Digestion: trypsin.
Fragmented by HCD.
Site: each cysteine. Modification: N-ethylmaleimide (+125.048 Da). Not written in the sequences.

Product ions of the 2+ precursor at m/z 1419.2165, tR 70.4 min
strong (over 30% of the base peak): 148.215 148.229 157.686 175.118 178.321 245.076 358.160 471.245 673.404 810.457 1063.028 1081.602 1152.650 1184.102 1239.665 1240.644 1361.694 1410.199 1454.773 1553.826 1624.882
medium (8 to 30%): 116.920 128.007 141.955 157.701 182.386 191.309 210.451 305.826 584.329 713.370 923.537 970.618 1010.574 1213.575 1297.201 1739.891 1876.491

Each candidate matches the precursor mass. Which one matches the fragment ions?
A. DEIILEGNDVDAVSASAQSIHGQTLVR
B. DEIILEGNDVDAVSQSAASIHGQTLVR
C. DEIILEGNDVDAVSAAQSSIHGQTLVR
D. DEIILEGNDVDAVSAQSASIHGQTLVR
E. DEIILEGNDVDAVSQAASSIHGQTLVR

B fits best.

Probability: 0.99
Marked peaks: 175.118 [y1], 245.076 [b2], 358.160 [b3], 471.245 [b4], 584.329 [b5], 673.404 [y6], 713.370 [b6], 810.457 [y7], 923.537 [y8], 1010.574 [y9], 1063.028 [y21^2], 1081.602 [y10], 1152.650 [y11], 1184.102 [y23^2], 1213.575 [b11], 1239.665 [y12], 1240.644 [y24^2], 1297.201 [y25^2], 1361.694 [y26^2], 1410.199 [parent-H2O^2], 1454.773 [y14], 1553.826 [y15], 1624.882 [y16], 1739.891 [y17]